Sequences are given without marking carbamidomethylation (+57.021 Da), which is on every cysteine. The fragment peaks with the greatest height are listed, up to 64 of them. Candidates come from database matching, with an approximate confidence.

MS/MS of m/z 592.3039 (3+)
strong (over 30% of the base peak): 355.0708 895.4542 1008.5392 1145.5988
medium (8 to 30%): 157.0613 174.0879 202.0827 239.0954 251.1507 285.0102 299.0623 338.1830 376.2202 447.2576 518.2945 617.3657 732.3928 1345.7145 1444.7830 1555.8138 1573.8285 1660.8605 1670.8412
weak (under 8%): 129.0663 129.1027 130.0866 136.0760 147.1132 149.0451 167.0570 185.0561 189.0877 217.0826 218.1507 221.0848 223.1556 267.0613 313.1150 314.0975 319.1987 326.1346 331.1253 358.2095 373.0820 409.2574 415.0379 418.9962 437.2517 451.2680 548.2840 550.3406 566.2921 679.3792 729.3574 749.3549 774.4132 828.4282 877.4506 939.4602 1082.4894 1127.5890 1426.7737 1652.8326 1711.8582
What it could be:
1. NSEVSLHIYDVAAGTAK	99%
Mods: none | Molecular formula: C77H123N21O27 | Monoisotopic mass: 1773.8897 Da | Explained intensity: 64% | Backbone bonds with an ion: 15 of 16 | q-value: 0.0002 | Protein: Dipeptidyl-peptidase-4 (SAMN05444388_101522, A0A1M5GQZ5) | Protein positions: 247-263 | Observed mass: 1773.890 Da
Labelled peaks:
  129.0663 internal-AG
  129.1027 y1-H2O
  130.0866 y1-NH3
  136.0760 imm Y
  147.1132 y1
  174.0879 a2
  185.0561 b2-NH3
  189.0877 internal-SE-CO
  202.0827 b2
  217.0826 internal-SE
  218.1507 y2
  223.1556 internal-LH-CO
  251.1507 internal-LH
  313.1150 b3-H2O
  314.0975 b3-NH3
  319.1987 y3
  331.1253 b3
  338.1830 internal-SLH
  358.2095 y4-H2O
  376.2202 y4
  437.2517 internal-VSLH
  447.2576 y5
  451.2680 internal-SLHI
  518.2945 y6
  617.3657 y7
  732.3928 y8
  749.3549 b7-H2O
  877.4506 y9-H2O
  895.4542 y9
  1008.5392 y10
  1127.5890 y11-H2O
  1145.5988 y11
  1345.7145 y13
  1426.7737 y14-H2O
  1444.7830 y14
  1555.8138 y15-H2O
  1573.8285 y15
  1660.8605 y16

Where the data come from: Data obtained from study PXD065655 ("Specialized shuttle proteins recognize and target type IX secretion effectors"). Derived from Flavobacterium johnsoniae. Experimental condition: strain: CJ1827 (streptomycin-resistant derivative of ATCC 17061); material: cell lysate; medium: Casitone Yeast Extract (CYE); extract: anti-GFP co-immunoprecipitation after DSSO cross-linking. Peptides were produced with trypsin as the protease. Tandem mass spectra were obtained on Q Exactive Plus. These are deconvoluted peaks, so an ion of higher charge, the precursor included, can appear at its 1+ m/z.